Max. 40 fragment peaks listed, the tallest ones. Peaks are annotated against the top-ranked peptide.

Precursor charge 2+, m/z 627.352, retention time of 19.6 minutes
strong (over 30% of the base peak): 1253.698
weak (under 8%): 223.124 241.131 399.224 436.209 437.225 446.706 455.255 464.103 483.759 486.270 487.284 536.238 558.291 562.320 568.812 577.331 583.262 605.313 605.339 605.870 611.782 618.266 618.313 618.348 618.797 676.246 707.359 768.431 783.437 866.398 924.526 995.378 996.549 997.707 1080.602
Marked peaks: y5 = 558.291, y7 = 768.431, y9 = 996.549, b4 = 486.270, b7 = 783.437, b2-NH3 = 241.131, parent-H2O++ = 618.348, parent = 1253.698
Possible peptides:
1. TRVEPLSPAQR	very likely, 90%
PTMs: none | Molecular formula: C53H92N18O17 | Matched intensity: 77% | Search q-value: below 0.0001 | Observed mass: 1252.689 Da | Order not shown by the fragments: T1-R2, V3-E4, P5-L6, P8-R11

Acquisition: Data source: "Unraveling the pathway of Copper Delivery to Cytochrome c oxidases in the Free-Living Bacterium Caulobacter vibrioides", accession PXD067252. Species sampled: Caulobacter vibrioides NA1000. Conditions of this sample: strain: NA1000; material: whole cells. Digest: trypsin. Which instrument? timsTOF Pro.